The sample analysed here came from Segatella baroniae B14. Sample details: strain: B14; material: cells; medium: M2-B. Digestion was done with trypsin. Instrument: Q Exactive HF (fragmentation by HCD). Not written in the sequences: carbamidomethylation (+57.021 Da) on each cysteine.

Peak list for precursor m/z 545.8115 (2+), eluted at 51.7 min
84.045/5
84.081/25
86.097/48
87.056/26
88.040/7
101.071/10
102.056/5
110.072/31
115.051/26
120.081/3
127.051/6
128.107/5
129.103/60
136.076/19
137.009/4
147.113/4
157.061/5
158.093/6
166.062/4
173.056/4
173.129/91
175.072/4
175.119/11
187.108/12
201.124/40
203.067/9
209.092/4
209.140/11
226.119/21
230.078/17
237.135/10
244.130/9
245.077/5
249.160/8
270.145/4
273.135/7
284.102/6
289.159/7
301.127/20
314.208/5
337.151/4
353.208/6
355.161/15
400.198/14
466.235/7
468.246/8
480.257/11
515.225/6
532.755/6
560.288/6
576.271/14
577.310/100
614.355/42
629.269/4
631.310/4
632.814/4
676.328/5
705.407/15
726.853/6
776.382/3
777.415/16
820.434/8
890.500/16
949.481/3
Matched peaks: 147.113: y1; 614.355: y5; 777.415: y6; 890.500: y7; 201.124: b2; 314.208: b3; 129.103: y1-H2O; 173.129: a2; 337.151: int. PQE-H2O; 355.161: int. PQE; 468.246: int. PQEL; 84.045: imm E-H2O; 84.081: imm K-NH3; 86.097: imm L/I; 101.071: imm Q; 102.056: imm E; 136.076: imm Y
ID: TVIYPQELK
Assignment confidence: 99%
Modifications: none
Monoisotopic mass: 1089.6070 Da
Intensity explained: 45%
Bond coverage: 4 of 8
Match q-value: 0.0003
Protein: Uncharacterized protein (PBR_1756, D8DYD5)
Location: 38-46
Precursor neutral mass: 1089.608 Da
Order taken from the database: T1-V2, P5-L8